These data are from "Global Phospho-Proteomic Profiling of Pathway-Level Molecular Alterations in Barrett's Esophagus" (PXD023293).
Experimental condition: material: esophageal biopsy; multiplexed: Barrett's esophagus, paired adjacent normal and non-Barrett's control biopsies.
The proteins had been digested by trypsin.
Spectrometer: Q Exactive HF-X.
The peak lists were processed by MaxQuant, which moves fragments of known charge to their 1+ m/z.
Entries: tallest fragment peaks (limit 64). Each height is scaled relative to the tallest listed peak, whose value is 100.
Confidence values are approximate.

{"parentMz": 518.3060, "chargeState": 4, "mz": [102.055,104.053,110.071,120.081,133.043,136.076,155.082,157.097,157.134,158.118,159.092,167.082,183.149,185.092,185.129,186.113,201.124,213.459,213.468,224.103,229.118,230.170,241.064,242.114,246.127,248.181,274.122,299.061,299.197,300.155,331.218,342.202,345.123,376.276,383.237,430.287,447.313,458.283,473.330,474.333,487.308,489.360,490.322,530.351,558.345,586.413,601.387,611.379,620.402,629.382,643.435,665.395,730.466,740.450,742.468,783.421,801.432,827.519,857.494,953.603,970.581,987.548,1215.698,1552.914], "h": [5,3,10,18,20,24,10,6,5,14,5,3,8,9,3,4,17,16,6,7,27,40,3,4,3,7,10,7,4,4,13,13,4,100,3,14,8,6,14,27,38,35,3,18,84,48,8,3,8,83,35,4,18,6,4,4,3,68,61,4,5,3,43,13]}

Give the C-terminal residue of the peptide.
That is lysine (K).

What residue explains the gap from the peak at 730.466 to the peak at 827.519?
Difference 97.053, in line with proline (P) (residue mass 97.053).

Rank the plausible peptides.
(+229.16)-TVGAALDILC(+57.02)PSGPIK(+229.16) - secure

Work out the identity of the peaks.
133.043 = Imm-C(cam), 155.082 = int(GP), 157.097 = int(VG), 157.134 = int(AL-CO), 167.082 = int(PS-H2O), 185.092 = int(PS), 185.129 = int(AL), 201.124 = int(LD-CO), 224.103 = int(PSG-H2O), 229.118 = int(LD), 230.170 = cleaved tag, 242.114 = int(PSG), 246.127 = int(LC(+57.02)-CO), 274.122 = int(LC(+57.02)), 300.155 = int(ALD), 331.218 = b1, 342.202 = int(LDI), 345.123 = int(C(+57.02)PS), 376.276 = y1, 430.287 = b2, 487.308 = b3, 489.360 = y2, 530.351 = a4, 558.345 = b4, 586.413 = y3, 601.387 = a5, 629.382 = b5, 643.435 = y4, 730.466 = y5, 742.468 = b6, 827.519 = y6, 857.494 = b7, 970.581 = b8, 987.548 = y7

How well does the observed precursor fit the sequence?
The m/z should be 518.3063 in theory, so the error is -0.6 ppm.

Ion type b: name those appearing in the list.
b1, b2, b3, b4, b5, b6, b7 and b8.

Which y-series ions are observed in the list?
y1, y2, y3, y4, y5, y6 and y7.

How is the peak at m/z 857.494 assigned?
Peak at m/z 857.494, assigned b7: the first 7 residues (TVGAALD), charge 1+.